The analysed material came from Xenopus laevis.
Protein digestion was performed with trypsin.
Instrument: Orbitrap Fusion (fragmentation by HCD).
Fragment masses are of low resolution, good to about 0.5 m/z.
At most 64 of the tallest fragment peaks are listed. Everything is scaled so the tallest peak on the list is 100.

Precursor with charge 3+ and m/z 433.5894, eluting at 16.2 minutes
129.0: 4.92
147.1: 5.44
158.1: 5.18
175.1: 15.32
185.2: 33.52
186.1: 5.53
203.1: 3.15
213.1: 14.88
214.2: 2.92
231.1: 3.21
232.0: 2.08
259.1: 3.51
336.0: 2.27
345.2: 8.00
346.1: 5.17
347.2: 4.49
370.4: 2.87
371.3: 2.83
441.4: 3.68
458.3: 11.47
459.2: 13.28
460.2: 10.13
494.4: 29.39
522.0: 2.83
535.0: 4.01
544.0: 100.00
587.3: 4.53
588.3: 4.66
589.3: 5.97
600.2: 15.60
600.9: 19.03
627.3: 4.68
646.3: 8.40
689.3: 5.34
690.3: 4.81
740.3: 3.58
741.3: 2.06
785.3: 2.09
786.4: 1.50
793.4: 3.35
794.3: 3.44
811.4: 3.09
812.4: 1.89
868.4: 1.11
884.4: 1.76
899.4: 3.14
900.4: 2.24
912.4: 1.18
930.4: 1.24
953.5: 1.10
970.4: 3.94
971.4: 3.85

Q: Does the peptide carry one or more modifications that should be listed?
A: No modifications to list.

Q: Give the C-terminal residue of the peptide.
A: Arginine, R.

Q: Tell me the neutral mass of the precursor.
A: 1297.746 Da, which is the difference m/z − 1.00728 multiplied by 3.

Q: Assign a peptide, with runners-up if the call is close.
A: VLVANRGEIATR (very strong)

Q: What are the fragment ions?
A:
  158.1 y1-NH3
  175.1 y1
  185.2 a2
  213.1 b2
  259.1 y2-NH3
  459.2 y8++
  460.2 y4
  494.4 y9++
  544.0 y10++
  589.3 y5
  600.2 y11++
  646.3 y6
  899.4 y8-NH3
  900.4 y8-NH3 13C
  970.4 y9-NH3

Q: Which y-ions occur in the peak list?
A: y1, y4, y5, y6, y8, y9, y10 and y11.